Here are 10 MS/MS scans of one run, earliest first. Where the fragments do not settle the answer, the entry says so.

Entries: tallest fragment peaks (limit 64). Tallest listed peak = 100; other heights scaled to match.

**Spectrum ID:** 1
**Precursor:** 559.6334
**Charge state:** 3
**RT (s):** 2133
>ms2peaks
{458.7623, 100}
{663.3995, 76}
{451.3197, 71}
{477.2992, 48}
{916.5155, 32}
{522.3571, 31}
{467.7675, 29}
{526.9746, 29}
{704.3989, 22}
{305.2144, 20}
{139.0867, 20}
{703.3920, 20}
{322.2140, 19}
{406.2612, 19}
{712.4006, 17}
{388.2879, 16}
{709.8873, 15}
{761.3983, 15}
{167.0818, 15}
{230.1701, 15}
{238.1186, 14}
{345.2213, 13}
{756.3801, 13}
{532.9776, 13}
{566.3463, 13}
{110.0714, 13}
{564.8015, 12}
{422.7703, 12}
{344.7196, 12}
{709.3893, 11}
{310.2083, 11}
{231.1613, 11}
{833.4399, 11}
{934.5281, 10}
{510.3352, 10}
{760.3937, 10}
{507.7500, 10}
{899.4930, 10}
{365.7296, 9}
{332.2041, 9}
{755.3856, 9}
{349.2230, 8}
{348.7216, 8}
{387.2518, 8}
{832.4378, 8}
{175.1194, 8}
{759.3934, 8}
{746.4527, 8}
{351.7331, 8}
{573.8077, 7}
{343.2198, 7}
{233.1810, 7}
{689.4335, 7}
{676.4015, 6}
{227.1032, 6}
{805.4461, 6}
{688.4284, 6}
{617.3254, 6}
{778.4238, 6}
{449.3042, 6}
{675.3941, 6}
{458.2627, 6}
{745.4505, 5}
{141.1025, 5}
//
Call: (tmtpro)-RIS(ph)SADPDK(tmtpro)
Probability correct: 0.95
Runners-up: n/a
Explained intensity: 43%; Backbone bonds with an ion: 5 of 8
Peak identities:
* 451.3197 = y1
* 566.3463 = y2
* 663.3995 = y3
* 332.2041 = y3²⁺
* 778.4238 = y4
* 231.1613 = b1²⁺
* 507.7500 = b6²⁺
* 761.3983 = y4-NH3
* 832.4378 = y5-NH3
* 322.2140 = b3-H3PO4²⁺
* 365.7296 = b4-H3PO4²⁺
* 916.5155 = b6-H3PO4
* 458.7623 = b6-H3PO4²⁺
* 564.8015 = b8-H3PO4²⁺
* 526.9746 = p-H3PO4³⁺
* 305.2144 = whole tag

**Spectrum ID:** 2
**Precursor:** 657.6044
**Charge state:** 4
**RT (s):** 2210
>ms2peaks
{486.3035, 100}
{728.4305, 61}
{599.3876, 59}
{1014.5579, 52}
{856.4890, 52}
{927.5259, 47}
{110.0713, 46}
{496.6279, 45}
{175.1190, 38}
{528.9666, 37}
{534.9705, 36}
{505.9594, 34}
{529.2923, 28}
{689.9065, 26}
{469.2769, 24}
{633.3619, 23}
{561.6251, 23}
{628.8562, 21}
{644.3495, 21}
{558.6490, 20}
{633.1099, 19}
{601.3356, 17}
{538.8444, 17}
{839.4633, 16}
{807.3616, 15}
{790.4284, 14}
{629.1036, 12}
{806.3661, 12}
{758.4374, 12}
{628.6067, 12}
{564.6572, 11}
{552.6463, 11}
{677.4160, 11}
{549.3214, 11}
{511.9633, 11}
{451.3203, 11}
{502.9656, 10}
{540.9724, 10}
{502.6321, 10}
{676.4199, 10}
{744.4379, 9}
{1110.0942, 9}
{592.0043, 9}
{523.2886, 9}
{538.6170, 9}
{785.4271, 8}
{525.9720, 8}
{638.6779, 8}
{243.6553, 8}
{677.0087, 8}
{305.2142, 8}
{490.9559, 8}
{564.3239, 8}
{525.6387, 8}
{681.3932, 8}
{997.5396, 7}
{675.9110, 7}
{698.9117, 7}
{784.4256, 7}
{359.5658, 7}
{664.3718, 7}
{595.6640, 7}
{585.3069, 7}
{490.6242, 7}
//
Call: (tmtpro)-RK(tmtpro)NS(ph)TGSGHSAQELPTIR
Probability correct: 0.90
Runners-up: n/a
Explained intensity: 51%; Backbone bonds with an ion: 7 of 17
Peak identities:
* 175.1190 = y1
* 486.3035 = y4
* 243.6553 = y4²⁺
* 599.3876 = y5
* 728.4305 = y6
* 856.4890 = y7
* 927.5259 = y8
* 1014.5579 = y9
* 538.6170 = b9³⁺
* 677.0087 = b13³⁺
* 469.2769 = y4-NH3
* 839.4633 = y7-NH3
* 997.5396 = y9-NH3
* 538.8444 = b4-H3PO4²⁺
* 689.9065 = b8-H3PO4²⁺
* 758.4374 = b9-H3PO4²⁺
* 633.1099 = p-H3PO4⁴⁺
* 110.0713 = immonium H
* 305.2142 = whole tag
* 633.3619 = p-H3PO4⁴⁺ M+1

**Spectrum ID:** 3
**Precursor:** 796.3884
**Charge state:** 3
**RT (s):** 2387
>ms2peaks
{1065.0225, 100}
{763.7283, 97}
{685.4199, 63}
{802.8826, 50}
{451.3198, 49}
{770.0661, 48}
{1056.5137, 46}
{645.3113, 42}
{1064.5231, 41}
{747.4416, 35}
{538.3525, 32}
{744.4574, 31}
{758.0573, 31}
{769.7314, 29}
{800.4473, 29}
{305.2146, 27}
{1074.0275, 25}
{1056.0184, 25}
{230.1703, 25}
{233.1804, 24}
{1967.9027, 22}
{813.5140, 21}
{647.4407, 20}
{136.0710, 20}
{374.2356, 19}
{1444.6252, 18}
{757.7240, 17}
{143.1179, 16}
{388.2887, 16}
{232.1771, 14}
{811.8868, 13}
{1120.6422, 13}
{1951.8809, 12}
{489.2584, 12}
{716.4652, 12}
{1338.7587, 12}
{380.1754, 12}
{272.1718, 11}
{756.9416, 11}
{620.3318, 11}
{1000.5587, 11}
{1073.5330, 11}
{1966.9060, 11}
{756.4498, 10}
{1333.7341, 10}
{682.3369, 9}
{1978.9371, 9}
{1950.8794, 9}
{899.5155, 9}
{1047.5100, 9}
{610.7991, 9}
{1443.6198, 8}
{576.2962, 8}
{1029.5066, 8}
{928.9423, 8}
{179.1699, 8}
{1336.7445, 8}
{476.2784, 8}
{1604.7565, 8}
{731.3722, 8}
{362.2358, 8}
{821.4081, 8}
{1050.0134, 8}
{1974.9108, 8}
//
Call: (tmtpro)-GNGSGGSRENS(ph)TVDFSK(tmtpro)
Probability correct: 0.99
Runners-up: n/a
Explained intensity: 35%; Backbone bonds with an ion: 12 of 16
Peak identities:
* 451.3198 = y1
* 538.3525 = y2
* 685.4199 = y3
* 800.4473 = y4
* 899.5155 = y5
* 1000.5587 = y6
* 362.2358 = b1
* 476.2784 = b2
* 620.3318 = b4
* 821.4081 = b7
* 489.2584 = b8²⁺
* 610.7991 = b10²⁺
* 645.3113 = b11-H3PO4²⁺
* 1604.7565 = b14-H3PO4
* 802.8826 = b14-H3PO4²⁺
* 763.7283 = p-H3PO4³⁺
* 305.2146 = whole tag

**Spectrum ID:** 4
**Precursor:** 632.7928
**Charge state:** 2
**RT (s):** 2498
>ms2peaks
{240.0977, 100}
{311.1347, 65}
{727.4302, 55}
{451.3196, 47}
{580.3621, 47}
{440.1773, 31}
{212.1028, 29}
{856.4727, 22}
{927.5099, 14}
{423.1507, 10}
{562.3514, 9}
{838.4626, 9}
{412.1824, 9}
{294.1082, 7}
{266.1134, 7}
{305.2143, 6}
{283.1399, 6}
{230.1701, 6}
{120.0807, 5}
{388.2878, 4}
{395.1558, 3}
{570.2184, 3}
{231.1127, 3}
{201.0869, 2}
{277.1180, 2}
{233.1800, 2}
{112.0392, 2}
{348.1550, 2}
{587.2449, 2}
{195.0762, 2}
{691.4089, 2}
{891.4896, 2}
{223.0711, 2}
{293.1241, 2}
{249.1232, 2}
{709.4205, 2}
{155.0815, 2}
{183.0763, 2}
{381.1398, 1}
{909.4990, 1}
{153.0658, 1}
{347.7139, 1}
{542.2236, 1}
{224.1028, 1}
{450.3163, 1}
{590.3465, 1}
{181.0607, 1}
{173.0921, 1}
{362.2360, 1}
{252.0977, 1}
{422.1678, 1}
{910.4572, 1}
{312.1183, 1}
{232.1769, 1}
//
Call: (ac)-S(ph)QAEFEK(tmtpro)
Probability correct: 0.99
Runners-up: n/a
Explained intensity: 78%; Backbone bonds with an ion: 5 of 6
Peak identities:
* 451.3196 = y1
* 580.3621 = y2
* 727.4302 = y3
* 856.4727 = y4
* 927.5099 = y5
* 562.3514 = y2-H2O
* 709.4205 = y3-H2O
* 838.4626 = y4-H2O
* 909.4990 = y5-H2O
* 240.0977 = b2-H3PO4
* 311.1347 = b3-H3PO4
* 440.1773 = b4-H3PO4
* 587.2449 = b5-H3PO4
* 173.0921 = int. AE-CO
* 183.0763 = int. AE-H2O
* 201.0869 = int. AE
* 249.1232 = int. EF-CO
* 277.1180 = int. EF
* 348.1550 = int. AEF
* 120.0807 = immonium F
* 305.2143 = whole tag

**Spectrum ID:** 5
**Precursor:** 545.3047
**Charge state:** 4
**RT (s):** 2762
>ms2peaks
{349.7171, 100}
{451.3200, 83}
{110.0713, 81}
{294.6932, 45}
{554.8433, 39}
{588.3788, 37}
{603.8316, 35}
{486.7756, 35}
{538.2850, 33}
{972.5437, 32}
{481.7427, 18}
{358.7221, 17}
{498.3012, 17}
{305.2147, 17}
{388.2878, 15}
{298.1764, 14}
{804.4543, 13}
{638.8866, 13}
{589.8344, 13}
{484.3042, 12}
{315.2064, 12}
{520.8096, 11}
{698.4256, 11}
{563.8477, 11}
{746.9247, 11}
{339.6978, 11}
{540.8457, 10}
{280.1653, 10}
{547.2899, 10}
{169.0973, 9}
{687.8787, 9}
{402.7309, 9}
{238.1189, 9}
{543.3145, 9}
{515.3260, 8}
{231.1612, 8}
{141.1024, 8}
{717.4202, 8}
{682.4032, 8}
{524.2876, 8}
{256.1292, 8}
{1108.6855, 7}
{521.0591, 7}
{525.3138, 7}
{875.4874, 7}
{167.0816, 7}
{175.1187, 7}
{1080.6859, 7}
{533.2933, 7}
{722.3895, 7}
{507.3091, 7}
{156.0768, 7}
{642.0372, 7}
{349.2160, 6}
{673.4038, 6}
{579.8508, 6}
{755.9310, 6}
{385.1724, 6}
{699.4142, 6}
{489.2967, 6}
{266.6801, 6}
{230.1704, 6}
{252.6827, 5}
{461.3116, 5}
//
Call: (tmtpro)-RAPS(ph)PSLLPASEHK(tmtpro)
Probability correct: 0.95
Runners-up: (tmtpro)-RAPSPS(ph)LLPASEHK(tmtpro) [0.05]
Positional isomers that this scan does not fully resolve.
Explained intensity: 81%; Backbone bonds with an ion: 10 of 13
Peak identities, taking the likeliest candidate:
* 451.3200 = y1
* 588.3788 = y2
* 294.6932 = y2²⁺
* 717.4202 = y3
* 804.4543 = y4
* 402.7309 = y4²⁺
* 875.4874 = y5
* 972.5437 = y6
* 486.7756 = y6²⁺
* 543.3145 = y7²⁺
* 461.3116 = b1
* 231.1612 = b1²⁺
* 266.6801 = b2²⁺
* 315.2064 = b3²⁺
* 547.2899 = b7²⁺
* 603.8316 = b8²⁺
* 687.8787 = b10²⁺
* 699.4142 = y3-H2O
* 515.3260 = b2-NH3
* 698.4256 = b4-H3PO4
* 349.7171 = b4-H3PO4²⁺
* 481.7427 = b6-H2O²⁺
* 498.3012 = b7-H3PO4²⁺
* 538.2850 = b7-H2O²⁺
* 1108.6855 = b8-H3PO4
* 554.8433 = b8-H3PO4²⁺
* 638.8866 = b10-H3PO4²⁺
* 682.4032 = b11-H3PO4²⁺
* 722.3895 = b11-H2O²⁺
* 746.9247 = b12-H3PO4²⁺
* 520.8096 = p-H3PO4⁴⁺
* 141.1024 = int. AP-CO
* 169.0973 = int. AP
* 238.1189 = int. PAS-H2O
* 256.1292 = int. PAS
* 280.1653 = int. PSL-H2O
* 298.1764 = int. PSL
* 385.1724 = int. PASE
* 110.0713 = immonium H
* 305.2147 = whole tag
* 521.0591 = p-H3PO4⁴⁺ M+1

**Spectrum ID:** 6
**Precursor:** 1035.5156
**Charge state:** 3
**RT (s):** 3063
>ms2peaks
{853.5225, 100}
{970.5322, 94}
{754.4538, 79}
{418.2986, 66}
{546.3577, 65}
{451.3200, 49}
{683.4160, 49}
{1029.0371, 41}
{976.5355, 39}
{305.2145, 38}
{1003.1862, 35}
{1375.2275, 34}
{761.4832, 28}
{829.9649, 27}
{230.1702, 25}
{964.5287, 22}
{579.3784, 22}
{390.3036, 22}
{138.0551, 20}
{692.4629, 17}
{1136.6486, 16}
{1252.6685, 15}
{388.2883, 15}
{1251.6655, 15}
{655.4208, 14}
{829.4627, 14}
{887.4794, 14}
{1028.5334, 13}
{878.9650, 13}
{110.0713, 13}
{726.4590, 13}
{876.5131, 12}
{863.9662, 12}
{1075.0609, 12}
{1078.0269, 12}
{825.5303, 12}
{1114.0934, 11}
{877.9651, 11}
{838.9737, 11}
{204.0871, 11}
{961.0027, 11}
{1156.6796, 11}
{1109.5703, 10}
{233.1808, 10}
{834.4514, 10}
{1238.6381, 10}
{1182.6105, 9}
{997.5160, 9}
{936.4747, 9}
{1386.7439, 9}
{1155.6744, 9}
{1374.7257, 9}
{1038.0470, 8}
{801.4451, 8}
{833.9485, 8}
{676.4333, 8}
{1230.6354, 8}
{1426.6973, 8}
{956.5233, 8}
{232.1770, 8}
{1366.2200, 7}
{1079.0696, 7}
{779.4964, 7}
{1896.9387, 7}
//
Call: (tmtpro)-LQHAVPADDGTTRS(ph)PSIDS(ph)IQK(tmtpro)
Probability correct: 0.55
Runners-up: (tmtpro)-LQHAVPADDGTTRSPS(ph)IDS(ph)IQK(tmtpro) [0.25]; (tmtpro)-LQHAVPADDGTTRS(ph)PS(ph)IDSIQK(tmtpro) [0.10]
Positional isomers that this scan does not fully resolve.
Peak identities, taking the likeliest candidate:
* 451.3200 = y1
* 579.3784 = y2
* 692.4629 = y3
* 418.2986 = b1
* 546.3577 = b2
* 683.4160 = b3
* 754.4538 = b4
* 853.5225 = b5
* 1136.6486 = b8
* 1251.6655 = b9
* 833.9485 = b13²⁺
* 761.4832 = y4-H3PO4
* 876.5131 = y5-H3PO4
* 390.3036 = a1
* 655.4208 = a3
* 726.4590 = a4
* 825.5303 = a5
* 110.0713 = immonium H
* 305.2145 = whole tag
* 834.4514 = b13²⁺ M+1
* 1252.6685 = b9 M+1

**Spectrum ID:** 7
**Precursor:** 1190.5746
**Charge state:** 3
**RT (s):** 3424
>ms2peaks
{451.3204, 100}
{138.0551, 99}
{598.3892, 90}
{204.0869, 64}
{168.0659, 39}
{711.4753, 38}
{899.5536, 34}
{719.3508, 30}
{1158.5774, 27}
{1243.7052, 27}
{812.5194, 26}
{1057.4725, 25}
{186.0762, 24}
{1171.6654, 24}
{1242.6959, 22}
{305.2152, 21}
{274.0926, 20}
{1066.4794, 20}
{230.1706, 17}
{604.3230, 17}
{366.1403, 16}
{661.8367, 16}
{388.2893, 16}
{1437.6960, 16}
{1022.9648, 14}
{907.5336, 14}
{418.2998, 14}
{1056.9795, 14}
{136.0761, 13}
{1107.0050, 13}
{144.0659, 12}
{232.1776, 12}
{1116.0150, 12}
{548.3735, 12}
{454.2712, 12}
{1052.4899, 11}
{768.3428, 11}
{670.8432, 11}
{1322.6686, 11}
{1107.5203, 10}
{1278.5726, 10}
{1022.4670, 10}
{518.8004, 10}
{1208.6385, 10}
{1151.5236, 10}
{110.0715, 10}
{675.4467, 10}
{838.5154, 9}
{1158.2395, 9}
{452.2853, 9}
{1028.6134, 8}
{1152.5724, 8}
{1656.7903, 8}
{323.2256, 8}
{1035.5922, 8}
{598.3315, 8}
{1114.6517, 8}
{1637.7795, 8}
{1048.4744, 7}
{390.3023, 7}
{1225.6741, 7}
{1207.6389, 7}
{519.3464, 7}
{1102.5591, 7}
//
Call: (tmtpro)-LTRYS(ph)QGDDDGSSSSGGSSVAGSQSTLFK(tmtpro)
Probability correct: 0.90
Runners-up: n/a
Explained intensity: 51%; Backbone bonds with an ion: 13 of 28
Peak identities:
* 451.3204 = y1
* 598.3892 = y2
* 711.4753 = y3
* 812.5194 = y4
* 899.5536 = y5
* 1114.6517 = y7
* 1171.6654 = y8
* 1242.6959 = y9
* 418.2998 = b1
* 519.3464 = b2
* 675.4467 = b3
* 838.5154 = b4
* 768.3428 = b10²⁺
* 1225.6741 = y9-NH3
* 907.5336 = b5-H3PO4
* 454.2712 = b5-H3PO4²⁺
* 1035.5922 = b6-H3PO4
* 1207.6389 = b8-H3PO4
* 604.3230 = b8-H3PO4²⁺
* 1322.6686 = b9-H3PO4
* 661.8367 = b9-H3PO4²⁺
* 1437.6960 = b10-H3PO4
* 719.3508 = b10-H3PO4²⁺
* 1022.4670 = b18-H3PO4²⁺
* 390.3023 = a1
* 136.0761 = immonium Y
* 305.2152 = whole tag
* 1022.9648 = b18-H3PO4²⁺ M+1
* 1208.6385 = b8-H3PO4 M+1
* 1243.7052 = y9 M+1

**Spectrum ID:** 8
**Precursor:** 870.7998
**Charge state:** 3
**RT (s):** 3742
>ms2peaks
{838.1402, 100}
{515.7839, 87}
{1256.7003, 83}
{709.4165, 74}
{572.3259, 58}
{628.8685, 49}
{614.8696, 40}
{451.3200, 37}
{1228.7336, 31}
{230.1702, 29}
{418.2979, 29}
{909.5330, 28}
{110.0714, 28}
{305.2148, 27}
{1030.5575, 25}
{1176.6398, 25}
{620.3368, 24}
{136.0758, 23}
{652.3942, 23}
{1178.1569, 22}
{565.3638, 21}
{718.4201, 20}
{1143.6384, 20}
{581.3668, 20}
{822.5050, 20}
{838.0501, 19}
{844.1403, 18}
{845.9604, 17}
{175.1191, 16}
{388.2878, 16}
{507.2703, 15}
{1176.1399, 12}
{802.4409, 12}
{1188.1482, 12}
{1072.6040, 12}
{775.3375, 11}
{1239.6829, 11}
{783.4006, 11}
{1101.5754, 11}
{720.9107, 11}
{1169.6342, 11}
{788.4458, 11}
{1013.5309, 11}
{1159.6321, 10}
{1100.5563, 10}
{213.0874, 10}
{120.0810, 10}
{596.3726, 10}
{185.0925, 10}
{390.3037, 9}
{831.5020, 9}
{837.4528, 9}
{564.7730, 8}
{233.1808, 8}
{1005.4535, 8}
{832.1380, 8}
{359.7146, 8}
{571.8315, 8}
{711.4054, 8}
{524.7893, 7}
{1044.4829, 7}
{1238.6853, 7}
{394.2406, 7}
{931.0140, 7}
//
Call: (tmtpro)-LS(ph)GSRQDLIPSYSLGSNK(tmtpro)
Probability correct: 0.60
Runners-up: (tmtpro)-LSGS(ph)RQDLIPSYSLGSNK(tmtpro) [0.40]
Positional isomers that this scan does not fully resolve.
Peak identities, taking the likeliest candidate:
* 451.3200 = y1
* 565.3638 = y2
* 652.3942 = y3
* 709.4165 = y4
* 822.5050 = y5
* 909.5330 = y6
* 1072.6040 = y7
* 1159.6321 = y8
* 1256.7003 = y9
* 418.2979 = b1
* 564.7730 = b7²⁺
* 1238.6853 = y9-H2O
* 620.3368 = y9-NH3²⁺
* 394.2406 = b5-H3PO4²⁺
* 1030.5575 = b7-H3PO4
* 515.7839 = b7-H3PO4²⁺
* 1143.6384 = b8-H3PO4
* 572.3259 = b8-H3PO4²⁺
* 628.8685 = b9-H3PO4²⁺
* 720.9107 = b11-H3PO4²⁺
* 802.4409 = b12-H3PO4²⁺
* 845.9604 = b13-H3PO4²⁺
* 931.0140 = b15-H3PO4²⁺
* 390.3037 = a1
* 838.1402 = p-H3PO4³⁺
* 185.0925 = int. PS
* 136.0758 = immonium Y
* 305.2148 = whole tag

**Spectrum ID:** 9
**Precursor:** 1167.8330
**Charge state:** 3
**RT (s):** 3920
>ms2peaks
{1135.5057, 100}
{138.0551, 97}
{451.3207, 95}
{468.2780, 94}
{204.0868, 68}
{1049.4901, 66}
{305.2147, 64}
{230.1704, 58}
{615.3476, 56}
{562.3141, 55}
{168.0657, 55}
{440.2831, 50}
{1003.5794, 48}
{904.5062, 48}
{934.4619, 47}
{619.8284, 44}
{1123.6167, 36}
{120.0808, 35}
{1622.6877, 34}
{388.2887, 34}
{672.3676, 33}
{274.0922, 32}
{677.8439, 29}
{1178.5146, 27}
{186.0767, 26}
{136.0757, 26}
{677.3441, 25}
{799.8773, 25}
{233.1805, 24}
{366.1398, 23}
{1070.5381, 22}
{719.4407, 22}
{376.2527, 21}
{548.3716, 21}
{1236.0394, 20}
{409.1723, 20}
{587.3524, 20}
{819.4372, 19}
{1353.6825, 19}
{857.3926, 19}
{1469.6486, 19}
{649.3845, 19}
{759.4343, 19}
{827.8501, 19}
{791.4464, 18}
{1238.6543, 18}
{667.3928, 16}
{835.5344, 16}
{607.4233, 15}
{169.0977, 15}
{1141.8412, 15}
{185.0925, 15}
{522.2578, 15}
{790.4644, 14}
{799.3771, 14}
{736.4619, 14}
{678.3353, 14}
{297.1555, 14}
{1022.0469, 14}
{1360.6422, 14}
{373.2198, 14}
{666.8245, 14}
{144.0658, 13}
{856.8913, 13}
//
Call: (tmtpro)-YFGFDDLS(ph)ESEDDEDDDC(cam)QVERK(tmtpro)
Probability correct: 0.80
Runners-up: (tmtpro)-YFGFDDLSES(ph)EDDEDDDC(cam)QVERK(tmtpro) [0.15]
Positional isomers that this scan does not fully resolve.
Peak identities, taking the likeliest candidate:
* 451.3207 = y1
* 607.4233 = y2
* 736.4619 = y3
* 835.5344 = y4
* 1123.6167 = y6
* 562.3141 = y6²⁺
* 1238.6543 = y7
* 619.8284 = y7²⁺
* 1353.6825 = y8
* 677.3441 = y8²⁺
* 799.3771 = y10²⁺
* 856.8913 = y11²⁺
* 468.2780 = b1
* 615.3476 = b2
* 672.3676 = b3
* 819.4372 = b4
* 934.4619 = b5
* 1049.4901 = b6
* 719.4407 = y3-NH3
* 1360.6422 = b9-H3PO4
* 440.2831 = a1
* 587.3524 = a2
* 791.4464 = a4
* 120.0808 = immonium F
* 136.0757 = immonium Y
* 305.2147 = whole tag
* 677.8439 = y8²⁺ M+1
* 799.8773 = y10²⁺ M+1
* 857.3926 = y11²⁺ M+1

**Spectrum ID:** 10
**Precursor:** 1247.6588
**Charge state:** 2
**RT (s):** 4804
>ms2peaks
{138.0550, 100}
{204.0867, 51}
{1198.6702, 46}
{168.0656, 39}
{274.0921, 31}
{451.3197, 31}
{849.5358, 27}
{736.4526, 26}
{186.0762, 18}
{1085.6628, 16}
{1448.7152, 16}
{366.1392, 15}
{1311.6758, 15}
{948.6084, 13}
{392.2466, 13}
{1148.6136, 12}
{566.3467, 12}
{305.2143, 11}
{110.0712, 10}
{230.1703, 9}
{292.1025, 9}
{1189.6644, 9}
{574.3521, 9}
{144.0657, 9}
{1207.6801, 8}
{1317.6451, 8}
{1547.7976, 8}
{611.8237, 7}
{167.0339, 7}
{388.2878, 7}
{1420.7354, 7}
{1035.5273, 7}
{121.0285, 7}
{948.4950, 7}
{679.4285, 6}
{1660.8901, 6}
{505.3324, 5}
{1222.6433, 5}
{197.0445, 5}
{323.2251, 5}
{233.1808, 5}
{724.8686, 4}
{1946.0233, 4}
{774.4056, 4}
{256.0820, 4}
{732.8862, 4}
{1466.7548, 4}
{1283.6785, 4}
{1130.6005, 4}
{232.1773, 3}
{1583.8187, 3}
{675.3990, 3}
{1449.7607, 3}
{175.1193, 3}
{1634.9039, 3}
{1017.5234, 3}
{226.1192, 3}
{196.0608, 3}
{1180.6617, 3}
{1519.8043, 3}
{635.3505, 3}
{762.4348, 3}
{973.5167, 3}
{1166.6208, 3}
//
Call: (tmtpro)-SLS(ph)TSGESLYHVLGLDK(tmtpro)
Probability correct: 0.75
Runners-up: (tmtpro)-SLSTS(ph)GESLYHVLGLDK(tmtpro) [0.10]; (tmtpro)-SLST(ph)SGESLYHVLGLDK(tmtpro) [0.10]
Positional isomers that this scan does not fully resolve.
Peak identities, taking the likeliest candidate:
* 451.3197 = y1
* 566.3467 = y2
* 679.4285 = y3
* 736.4526 = y4
* 849.5358 = y5
* 948.6084 = y6
* 1085.6628 = y7
* 1634.9039 = y12
* 392.2466 = b1
* 505.3324 = b2
* 574.3521 = b3-H3PO4
* 675.3990 = b4-H3PO4
* 762.4348 = b5-H3PO4
* 948.4950 = b7-H3PO4
* 1035.5273 = b8-H3PO4
* 1148.6136 = b9-H3PO4
* 1311.6758 = b10-H3PO4
* 724.8686 = b11-H3PO4²⁺
* 1547.7976 = b12-H3PO4
* 774.4056 = b12-H3PO4²⁺
* 1660.8901 = b13-H3PO4
* 1946.0233 = b16-H3PO4
* 973.5167 = b16-H3PO4²⁺
* 1198.6702 = p-H3PO4²⁺
* 110.0712 = immonium H
* 305.2143 = whole tag

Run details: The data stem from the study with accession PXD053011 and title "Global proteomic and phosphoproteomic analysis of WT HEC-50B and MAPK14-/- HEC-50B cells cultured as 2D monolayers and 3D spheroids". The sample derives from Homo sapiens. CSK lysis, reduction/alkylation, LysC/trypsin digestion, TMTpro 16plex labelling, pooling, high pH reversed-phase fractionation, Fe-NTA phosphopeptide enrichment; nanoLC on Aurora C18, 100 min gradient, Orbitrap Exploris 480 turboTMTpro, HCD. Experimental condition: strain: HEC-50B; material: cells; time: 12 days culture; extract: phosphopeptides (Fe-NTA enrichment); mixed conditions: wild type and MAPK14 knockout, 2D monolayer and 3D spheroid; fraction: 2. Digest: trypsin. MS2 spectra: HCD, acquired on Orbitrap Exploris 480.